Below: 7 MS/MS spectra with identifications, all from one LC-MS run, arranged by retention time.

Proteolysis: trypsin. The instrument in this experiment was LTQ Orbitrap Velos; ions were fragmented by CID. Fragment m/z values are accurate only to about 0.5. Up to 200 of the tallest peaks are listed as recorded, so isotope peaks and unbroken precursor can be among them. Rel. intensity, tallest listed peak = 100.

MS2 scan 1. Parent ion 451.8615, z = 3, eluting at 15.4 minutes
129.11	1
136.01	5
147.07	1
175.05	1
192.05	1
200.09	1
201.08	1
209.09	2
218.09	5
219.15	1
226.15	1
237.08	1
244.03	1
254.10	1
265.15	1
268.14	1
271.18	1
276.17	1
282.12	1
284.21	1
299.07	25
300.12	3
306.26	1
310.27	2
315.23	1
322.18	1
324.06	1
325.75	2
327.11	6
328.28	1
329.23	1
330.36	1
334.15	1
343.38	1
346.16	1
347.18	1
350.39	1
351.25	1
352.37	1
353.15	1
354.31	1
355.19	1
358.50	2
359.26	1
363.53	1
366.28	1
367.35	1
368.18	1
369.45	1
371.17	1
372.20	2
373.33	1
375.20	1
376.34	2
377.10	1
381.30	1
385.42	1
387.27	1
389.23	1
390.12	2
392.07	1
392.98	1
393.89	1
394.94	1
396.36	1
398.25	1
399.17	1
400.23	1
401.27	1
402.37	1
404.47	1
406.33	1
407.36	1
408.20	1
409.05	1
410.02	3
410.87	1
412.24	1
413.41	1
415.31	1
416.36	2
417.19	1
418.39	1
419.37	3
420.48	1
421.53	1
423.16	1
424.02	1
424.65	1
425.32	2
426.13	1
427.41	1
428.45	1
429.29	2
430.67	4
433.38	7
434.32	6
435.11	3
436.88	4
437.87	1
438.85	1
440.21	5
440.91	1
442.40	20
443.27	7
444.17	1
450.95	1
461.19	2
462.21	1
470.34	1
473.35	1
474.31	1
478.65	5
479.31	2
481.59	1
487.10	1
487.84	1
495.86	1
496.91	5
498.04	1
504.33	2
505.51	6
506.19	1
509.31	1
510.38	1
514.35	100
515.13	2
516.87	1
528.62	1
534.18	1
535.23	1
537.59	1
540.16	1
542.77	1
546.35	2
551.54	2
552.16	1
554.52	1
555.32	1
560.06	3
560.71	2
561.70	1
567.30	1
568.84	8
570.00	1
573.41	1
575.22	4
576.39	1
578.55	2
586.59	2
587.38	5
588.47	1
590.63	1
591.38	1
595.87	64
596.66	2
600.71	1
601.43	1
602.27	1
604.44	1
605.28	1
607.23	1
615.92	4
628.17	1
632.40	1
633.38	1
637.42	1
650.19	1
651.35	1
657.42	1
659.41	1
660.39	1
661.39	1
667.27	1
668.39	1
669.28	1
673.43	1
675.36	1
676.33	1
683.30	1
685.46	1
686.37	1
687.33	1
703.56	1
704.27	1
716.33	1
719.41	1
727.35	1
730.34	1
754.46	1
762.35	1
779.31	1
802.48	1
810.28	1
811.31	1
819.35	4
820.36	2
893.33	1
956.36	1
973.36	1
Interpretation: YYAHDENNEAK, 0.99
Assigned peaks: 218.09 -> y2, 299.07 -> a2, 325.75 -> b5++, 327.11 -> b2, 478.65 -> y8++, 504.33 -> b8++, 514.35 -> y9++, 568.84 -> b9++, 575.22 -> y5, 576.39 -> y5 isotope, 595.87 -> y10++, 819.35 -> y7, 820.36 -> y7 isotope

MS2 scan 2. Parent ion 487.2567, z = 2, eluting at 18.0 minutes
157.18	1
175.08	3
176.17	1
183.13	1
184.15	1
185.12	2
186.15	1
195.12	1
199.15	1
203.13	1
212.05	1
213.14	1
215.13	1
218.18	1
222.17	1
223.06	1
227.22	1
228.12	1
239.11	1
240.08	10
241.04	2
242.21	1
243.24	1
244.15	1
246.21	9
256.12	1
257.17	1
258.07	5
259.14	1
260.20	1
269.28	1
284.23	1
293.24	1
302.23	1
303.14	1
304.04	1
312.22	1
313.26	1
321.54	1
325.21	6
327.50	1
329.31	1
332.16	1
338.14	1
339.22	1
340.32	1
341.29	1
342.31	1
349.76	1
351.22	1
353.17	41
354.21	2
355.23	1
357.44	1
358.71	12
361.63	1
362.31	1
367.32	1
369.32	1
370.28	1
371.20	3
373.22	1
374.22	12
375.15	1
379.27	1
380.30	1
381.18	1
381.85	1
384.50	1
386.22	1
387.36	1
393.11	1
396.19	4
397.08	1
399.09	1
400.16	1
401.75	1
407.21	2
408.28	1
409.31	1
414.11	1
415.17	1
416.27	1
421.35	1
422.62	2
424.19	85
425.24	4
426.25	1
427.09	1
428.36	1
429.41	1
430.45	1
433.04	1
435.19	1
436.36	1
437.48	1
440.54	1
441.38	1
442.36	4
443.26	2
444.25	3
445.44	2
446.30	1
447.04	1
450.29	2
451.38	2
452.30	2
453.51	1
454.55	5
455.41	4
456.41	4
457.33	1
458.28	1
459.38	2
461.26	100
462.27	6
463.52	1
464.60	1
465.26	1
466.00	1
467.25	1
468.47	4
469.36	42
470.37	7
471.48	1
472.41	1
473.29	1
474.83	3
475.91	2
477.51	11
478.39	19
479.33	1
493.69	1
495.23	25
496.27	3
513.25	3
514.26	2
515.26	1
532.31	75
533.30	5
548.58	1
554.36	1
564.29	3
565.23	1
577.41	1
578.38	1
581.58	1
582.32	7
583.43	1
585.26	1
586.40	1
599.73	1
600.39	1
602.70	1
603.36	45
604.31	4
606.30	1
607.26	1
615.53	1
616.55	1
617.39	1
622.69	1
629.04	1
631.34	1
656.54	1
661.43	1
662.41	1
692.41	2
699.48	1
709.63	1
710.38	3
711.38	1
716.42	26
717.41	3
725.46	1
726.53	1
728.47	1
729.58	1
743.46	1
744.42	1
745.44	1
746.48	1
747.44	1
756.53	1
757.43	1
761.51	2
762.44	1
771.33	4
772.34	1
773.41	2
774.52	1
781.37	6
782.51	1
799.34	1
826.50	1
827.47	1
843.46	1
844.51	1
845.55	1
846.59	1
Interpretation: EQLAASQAR, 0.99
Assigned peaks: 175.08 -> y1, 240.08 -> b2-H2O, 246.21 -> y2, 258.07 -> b2, 353.17 -> b3-H2O, 358.71 -> y7++, 371.20 -> b3, 374.22 -> y3, 375.15 -> y3 isotope, 424.19 -> b4-H2O, 442.36 -> b4, 444.25 -> y4-NH3, 461.26 -> y4, 462.27 -> y4 isotope, 478.39 -> parent-H2O++, 495.23 -> b5-H2O, 513.25 -> b5, 532.31 -> y5, 533.30 -> y5 isotope, 582.32 -> b6-H2O, 583.43 -> b6-H2O isotope, 603.36 -> y6, 604.31 -> y6 isotope, 710.38 -> b7-H2O, 711.38 -> b7-H2O isotope, 716.42 -> y7, 717.41 -> y7 isotope, 781.37 -> b8-H2O, 782.51 -> b8-H2O isotope

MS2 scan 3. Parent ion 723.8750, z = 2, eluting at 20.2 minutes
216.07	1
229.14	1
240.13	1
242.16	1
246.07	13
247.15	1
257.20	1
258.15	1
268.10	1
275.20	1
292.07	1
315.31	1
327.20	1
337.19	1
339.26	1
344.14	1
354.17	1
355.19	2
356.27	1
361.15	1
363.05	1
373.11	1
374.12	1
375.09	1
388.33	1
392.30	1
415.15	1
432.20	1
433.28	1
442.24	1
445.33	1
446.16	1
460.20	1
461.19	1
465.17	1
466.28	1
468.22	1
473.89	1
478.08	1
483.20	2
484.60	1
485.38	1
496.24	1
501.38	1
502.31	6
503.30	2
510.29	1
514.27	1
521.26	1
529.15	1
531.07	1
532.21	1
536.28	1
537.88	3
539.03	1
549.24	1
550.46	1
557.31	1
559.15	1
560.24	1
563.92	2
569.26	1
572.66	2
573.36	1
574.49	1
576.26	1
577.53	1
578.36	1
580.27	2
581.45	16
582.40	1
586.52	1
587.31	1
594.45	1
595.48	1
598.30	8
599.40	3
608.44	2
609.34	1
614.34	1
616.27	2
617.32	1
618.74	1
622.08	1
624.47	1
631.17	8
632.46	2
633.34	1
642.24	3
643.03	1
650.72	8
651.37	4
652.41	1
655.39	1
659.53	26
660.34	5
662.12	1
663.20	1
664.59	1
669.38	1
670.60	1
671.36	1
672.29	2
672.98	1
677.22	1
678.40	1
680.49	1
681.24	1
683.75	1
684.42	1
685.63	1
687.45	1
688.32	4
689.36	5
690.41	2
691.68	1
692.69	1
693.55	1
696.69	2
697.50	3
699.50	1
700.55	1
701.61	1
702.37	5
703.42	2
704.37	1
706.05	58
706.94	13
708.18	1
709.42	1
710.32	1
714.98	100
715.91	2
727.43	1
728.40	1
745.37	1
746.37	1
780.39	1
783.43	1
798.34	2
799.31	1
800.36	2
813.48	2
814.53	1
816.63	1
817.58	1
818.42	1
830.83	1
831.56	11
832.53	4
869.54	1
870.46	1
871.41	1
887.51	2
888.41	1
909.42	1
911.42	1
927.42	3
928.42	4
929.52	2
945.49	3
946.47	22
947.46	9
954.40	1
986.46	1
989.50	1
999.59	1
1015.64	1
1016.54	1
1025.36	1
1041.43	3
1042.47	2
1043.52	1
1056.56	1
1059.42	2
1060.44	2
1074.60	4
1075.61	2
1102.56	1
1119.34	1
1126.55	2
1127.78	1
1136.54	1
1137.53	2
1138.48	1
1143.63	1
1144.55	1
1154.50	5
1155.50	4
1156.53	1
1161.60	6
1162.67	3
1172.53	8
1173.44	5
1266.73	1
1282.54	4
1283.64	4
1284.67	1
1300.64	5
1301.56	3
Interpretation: EGVSKDEAENLKK, 0.99
Assigned peaks: 502.31 -> y4, 503.30 -> y4 isotope, 537.88 -> y9++, 581.45 -> y10++, 598.30 -> b6-H2O, 616.27 -> b6, 617.32 -> b6 isotope, 650.72 -> b12++ or y12-H2O++, 659.53 -> y12++, 702.37 -> y6, 703.42 -> y6 isotope, 714.98 -> parent-H2O++, 831.56 -> y7, 832.53 -> y7 isotope, 927.42 -> b9-H2O, 945.49 -> b9, 946.47 -> y8, 947.46 -> y8 isotope, 1041.43 -> b10-H2O, 1059.42 -> b10, 1060.44 -> b10 isotope, 1074.60 -> y9, 1075.61 -> y9 isotope, 1154.50 -> b11-H2O, 1161.60 -> y10, 1162.67 -> y10 isotope, 1172.53 -> b11, 1173.44 -> b11 isotope, 1282.54 -> b12-H2O

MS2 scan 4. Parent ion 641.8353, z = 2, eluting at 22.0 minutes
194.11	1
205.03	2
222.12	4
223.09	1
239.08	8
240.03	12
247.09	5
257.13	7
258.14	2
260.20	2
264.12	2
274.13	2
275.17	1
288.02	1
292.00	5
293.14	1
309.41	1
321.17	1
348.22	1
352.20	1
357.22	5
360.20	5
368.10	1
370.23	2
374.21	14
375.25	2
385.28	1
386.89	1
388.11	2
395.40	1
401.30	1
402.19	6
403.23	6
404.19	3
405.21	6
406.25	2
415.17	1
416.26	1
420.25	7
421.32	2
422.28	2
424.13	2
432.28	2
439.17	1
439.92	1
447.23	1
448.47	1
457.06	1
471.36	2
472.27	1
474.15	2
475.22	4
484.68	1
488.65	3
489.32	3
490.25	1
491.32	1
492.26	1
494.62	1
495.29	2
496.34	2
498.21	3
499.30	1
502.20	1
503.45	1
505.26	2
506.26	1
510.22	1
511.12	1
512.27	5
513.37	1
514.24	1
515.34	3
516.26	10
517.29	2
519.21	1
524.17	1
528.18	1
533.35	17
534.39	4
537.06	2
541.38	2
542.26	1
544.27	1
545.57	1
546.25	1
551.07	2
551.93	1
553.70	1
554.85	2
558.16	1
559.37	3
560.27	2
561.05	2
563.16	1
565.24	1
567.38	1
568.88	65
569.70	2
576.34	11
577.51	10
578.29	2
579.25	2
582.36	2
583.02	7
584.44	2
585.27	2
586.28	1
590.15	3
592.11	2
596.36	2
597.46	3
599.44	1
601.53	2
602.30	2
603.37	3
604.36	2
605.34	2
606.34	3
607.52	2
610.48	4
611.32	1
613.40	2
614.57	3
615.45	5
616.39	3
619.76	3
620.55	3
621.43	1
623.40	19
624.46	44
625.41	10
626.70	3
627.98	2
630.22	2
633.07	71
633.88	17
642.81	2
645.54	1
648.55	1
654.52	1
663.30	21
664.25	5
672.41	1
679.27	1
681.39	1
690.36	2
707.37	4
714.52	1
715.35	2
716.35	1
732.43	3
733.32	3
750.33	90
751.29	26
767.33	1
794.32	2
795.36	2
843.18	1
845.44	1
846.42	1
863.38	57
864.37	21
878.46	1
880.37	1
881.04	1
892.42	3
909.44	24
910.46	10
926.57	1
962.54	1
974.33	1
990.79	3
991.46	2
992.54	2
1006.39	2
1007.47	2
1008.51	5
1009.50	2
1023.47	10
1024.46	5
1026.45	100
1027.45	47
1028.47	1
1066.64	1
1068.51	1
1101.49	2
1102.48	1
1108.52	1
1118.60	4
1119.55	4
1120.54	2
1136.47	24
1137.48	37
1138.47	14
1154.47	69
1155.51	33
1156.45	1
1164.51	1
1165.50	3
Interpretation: KQYISSSDNLK, 0.99
Assigned peaks: 239.08 -> b2-H2O, 240.03 -> b2-NH3, 257.13 -> b2, 260.20 -> y2, 357.22 -> y3-NH3, 374.21 -> y3, 375.25 -> y3 isotope, 402.19 -> b3-H2O, 420.25 -> b3, 421.32 -> b3 isotope, 489.32 -> y4, 490.25 -> y4 isotope, 505.26 -> a4, 515.34 -> b4-H2O, 516.26 -> b4-NH3, 517.29 -> b4-NH3 isotope, 533.35 -> b4, 534.39 -> b4 isotope, 568.88 -> b10++ or y10-H2O++, 576.34 -> y5, 603.37 -> b5-NH3, 633.07 -> parent-H2O++, 663.30 -> y6, 664.25 -> y6 isotope, 707.37 -> b6, 733.32 -> y7-NH3, 750.33 -> y7, 751.29 -> y7 isotope, 794.32 -> b7, 863.38 -> y8, 864.37 -> y8 isotope, 892.42 -> b8-NH3, 909.44 -> b8, 910.46 -> b8 isotope, 1008.51 -> y9-H2O, 1023.47 -> b9, 1024.46 -> b9 isotope, 1026.45 -> y9, 1027.45 -> y9 isotope, 1118.60 -> b10-H2O, 1136.47 -> b10, 1137.48 -> y10-NH3, 1138.47 -> y10-NH3 isotope, 1154.47 -> y10, 1155.51 -> y10 isotope

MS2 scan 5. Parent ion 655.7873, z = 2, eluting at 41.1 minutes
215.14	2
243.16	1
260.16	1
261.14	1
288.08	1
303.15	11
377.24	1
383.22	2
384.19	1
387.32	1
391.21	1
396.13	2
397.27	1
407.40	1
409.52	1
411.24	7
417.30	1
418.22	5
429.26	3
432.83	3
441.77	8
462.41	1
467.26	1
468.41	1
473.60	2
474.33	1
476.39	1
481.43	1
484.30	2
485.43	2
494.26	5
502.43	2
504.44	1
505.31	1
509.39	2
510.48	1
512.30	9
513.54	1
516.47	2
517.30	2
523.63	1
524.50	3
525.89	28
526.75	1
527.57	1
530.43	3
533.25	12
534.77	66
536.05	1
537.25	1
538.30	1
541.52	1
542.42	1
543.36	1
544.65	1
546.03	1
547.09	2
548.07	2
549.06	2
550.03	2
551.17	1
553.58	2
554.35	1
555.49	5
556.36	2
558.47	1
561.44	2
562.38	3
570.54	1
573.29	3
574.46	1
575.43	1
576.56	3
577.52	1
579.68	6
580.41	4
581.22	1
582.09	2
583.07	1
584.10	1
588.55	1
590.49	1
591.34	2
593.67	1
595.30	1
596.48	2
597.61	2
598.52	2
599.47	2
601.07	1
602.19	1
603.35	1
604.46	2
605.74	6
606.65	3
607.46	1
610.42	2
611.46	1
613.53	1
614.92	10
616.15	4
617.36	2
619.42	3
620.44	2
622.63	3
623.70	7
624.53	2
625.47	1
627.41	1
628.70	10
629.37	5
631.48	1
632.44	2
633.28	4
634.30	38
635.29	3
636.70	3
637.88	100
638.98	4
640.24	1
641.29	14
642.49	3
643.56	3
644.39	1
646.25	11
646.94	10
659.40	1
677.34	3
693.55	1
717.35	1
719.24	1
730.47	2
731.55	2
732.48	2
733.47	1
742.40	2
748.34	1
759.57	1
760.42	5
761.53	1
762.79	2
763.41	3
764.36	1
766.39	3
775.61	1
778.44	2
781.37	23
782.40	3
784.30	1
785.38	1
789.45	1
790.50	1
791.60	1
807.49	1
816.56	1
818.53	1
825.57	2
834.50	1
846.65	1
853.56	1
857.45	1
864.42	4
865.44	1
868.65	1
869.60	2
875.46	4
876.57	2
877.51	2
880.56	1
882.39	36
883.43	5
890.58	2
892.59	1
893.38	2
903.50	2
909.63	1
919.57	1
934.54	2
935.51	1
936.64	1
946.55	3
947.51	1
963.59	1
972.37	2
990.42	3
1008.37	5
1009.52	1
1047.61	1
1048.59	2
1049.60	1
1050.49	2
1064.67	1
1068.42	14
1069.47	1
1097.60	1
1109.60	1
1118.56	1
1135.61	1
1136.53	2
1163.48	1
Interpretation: EIWTM[Oxidation]TDDQR, 0.99
Assigned peaks: 215.14 -> a2, 303.15 -> y2, 411.24 -> b3-H2O, 418.22 -> y3, 429.26 -> b3, 441.77 -> y7++, 512.30 -> b4-H2O, 525.89 -> y8-H2O++, 533.25 -> y4, 534.77 -> y8++, 634.30 -> y5, 635.29 -> y5 isotope, 646.94 -> parent-H2O++, 677.34 -> b5, 760.42 -> b6-H2O, 761.53 -> b6-H2O isotope, 763.41 -> y6-H2O, 764.36 -> y6-H2O isotope, 781.37 -> y6, 782.40 -> y6 isotope, 864.42 -> y7-H2O, 865.44 -> y7-H2O isotope, 875.46 -> b7-H2O, 876.57 -> b7-H2O isotope, 882.39 -> y7, 883.43 -> y7 isotope, 990.42 -> b8-H2O, 1008.37 -> b8, 1009.52 -> b8 isotope, 1050.49 -> y8-H2O, 1068.42 -> y8, 1069.47 -> y8 isotope

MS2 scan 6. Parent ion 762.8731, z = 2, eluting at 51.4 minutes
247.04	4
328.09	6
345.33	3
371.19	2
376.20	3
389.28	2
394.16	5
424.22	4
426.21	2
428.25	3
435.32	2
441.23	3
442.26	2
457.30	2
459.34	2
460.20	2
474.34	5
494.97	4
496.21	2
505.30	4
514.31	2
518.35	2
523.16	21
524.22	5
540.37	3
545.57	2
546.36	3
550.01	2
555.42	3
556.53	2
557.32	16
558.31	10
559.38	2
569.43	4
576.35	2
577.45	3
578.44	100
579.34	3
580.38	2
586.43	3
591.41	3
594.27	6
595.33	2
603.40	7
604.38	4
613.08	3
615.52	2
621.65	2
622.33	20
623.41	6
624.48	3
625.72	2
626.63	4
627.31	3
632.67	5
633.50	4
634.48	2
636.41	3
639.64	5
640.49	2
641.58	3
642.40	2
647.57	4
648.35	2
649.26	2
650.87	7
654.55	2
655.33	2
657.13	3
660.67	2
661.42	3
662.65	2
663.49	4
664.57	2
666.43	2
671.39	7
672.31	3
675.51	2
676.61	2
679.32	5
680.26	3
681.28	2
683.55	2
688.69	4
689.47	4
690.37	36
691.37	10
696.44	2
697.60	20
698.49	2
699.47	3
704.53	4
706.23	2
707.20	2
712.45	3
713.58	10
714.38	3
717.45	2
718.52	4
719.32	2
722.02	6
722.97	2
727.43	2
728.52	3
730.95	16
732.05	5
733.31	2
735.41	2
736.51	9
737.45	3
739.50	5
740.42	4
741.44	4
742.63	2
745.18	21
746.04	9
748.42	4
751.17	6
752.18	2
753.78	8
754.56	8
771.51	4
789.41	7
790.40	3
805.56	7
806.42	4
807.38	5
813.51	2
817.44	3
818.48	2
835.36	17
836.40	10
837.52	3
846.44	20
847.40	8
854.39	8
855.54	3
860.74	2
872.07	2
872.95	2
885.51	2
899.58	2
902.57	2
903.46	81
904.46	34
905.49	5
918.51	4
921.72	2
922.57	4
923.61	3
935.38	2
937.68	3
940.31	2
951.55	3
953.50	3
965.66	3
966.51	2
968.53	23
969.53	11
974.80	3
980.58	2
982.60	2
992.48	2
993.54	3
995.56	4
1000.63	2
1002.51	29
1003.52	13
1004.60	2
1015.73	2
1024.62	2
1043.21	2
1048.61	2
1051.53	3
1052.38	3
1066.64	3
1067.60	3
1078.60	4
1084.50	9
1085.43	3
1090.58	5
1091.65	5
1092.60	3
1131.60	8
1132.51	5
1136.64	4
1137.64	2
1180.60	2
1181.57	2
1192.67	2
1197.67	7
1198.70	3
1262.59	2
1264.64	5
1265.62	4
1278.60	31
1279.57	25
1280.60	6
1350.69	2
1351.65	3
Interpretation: VM[Oxidation]FEVGGVSEEVAR, 0.99
Assigned peaks: 247.04 -> b2, 376.20 -> b3-H2O, 394.16 -> b3, 474.34 -> y4, 505.30 -> b4-H2O, 523.16 -> b4, 524.22 -> b4 isotope, 557.32 -> y11-H2O++, 594.27 -> a5, 603.40 -> y5, 622.33 -> b5, 623.41 -> b5 isotope, 679.32 -> b6, 690.37 -> y6, 691.37 -> y6 isotope, 713.58 -> y13++, 789.41 -> y7, 790.40 -> y7 isotope, 817.44 -> b8-H2O, 835.36 -> b8, 836.40 -> b8 isotope, 846.44 -> y8, 847.40 -> y8 isotope, 903.46 -> y9, 904.46 -> y9 isotope, 1002.51 -> y10, 1003.52 -> y10 isotope, 1051.53 -> b10, 1131.60 -> y11, 1132.51 -> y11 isotope, 1180.60 -> b11, 1278.60 -> y12, 1350.69 -> b13

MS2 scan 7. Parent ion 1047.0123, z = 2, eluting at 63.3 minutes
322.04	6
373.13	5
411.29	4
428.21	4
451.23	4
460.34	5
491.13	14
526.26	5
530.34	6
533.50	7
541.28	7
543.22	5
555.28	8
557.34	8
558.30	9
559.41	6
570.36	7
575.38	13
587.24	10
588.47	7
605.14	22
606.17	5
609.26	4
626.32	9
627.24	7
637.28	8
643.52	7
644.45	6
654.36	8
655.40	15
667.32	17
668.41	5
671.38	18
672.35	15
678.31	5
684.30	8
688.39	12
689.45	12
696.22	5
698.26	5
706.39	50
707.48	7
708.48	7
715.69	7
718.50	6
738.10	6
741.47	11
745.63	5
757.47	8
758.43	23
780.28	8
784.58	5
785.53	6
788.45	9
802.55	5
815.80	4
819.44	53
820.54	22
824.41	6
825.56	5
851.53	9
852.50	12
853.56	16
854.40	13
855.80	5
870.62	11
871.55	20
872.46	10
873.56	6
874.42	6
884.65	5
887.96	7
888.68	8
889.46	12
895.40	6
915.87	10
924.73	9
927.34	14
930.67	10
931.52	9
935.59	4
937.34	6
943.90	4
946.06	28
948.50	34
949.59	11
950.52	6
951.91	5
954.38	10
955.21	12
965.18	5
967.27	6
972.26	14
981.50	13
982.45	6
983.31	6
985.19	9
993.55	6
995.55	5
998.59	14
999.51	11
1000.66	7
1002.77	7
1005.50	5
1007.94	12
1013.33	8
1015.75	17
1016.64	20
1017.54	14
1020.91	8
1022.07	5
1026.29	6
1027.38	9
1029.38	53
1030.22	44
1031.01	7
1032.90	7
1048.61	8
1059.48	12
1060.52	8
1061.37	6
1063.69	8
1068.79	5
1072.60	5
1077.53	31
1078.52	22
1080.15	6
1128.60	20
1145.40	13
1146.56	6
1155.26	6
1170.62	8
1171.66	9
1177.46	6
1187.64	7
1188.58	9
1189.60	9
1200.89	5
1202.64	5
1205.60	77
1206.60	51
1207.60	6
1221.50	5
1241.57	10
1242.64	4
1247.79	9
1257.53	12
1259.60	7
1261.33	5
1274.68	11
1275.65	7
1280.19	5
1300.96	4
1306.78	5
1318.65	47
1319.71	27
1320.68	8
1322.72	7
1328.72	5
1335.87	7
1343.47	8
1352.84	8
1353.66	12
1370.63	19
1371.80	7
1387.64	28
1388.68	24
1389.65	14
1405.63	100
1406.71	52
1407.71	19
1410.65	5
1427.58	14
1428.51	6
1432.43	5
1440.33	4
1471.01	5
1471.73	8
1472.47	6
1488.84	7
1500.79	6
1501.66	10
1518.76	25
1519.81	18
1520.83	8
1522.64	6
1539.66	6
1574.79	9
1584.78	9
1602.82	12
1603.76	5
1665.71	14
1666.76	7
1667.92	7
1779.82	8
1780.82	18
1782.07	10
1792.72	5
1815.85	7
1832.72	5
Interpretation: ANQNFLSLQEELTNTENK, 0.99
Assigned peaks: 428.21 -> b4, 491.13 -> y4, 557.34 -> b5-H2O, 558.30 -> b5-NH3, 575.38 -> b5, 671.38 -> b6-NH3, 688.39 -> b6, 706.39 -> y6, 707.48 -> y6 isotope, 757.47 -> b7-H2O, 758.43 -> b7-NH3, 819.44 -> y7, 820.54 -> y7 isotope, 948.50 -> y8, 949.59 -> y8 isotope, 998.59 -> b9-H2O, 1016.64 -> b9, 1017.54 -> b9 isotope, 1059.48 -> y9-H2O, 1077.53 -> y9, 1078.52 -> y9 isotope, 1128.60 -> b10-NH3, 1187.64 -> y10-H2O, 1188.58 -> y10-NH3, 1205.60 -> y10, 1206.60 -> y10 isotope, 1257.53 -> b11-NH3, 1274.68 -> b11, 1275.65 -> b11 isotope, 1318.65 -> y11, 1319.71 -> y11 isotope, 1370.63 -> b12-NH3, 1371.80 -> b12-NH3 isotope, 1387.64 -> b12 or y12-H2O, 1405.63 -> y12, 1406.71 -> y12 isotope, 1471.73 -> b13-NH3, 1488.84 -> b13, 1500.79 -> y13-H2O, 1518.76 -> y13, 1519.81 -> y13 isotope, 1574.79 -> a14, 1584.78 -> b14-H2O, 1602.82 -> b14, 1603.76 -> b14 isotope, 1665.71 -> y14, 1666.76 -> y14 isotope, 1779.82 -> y15, 1815.85 -> b16-NH3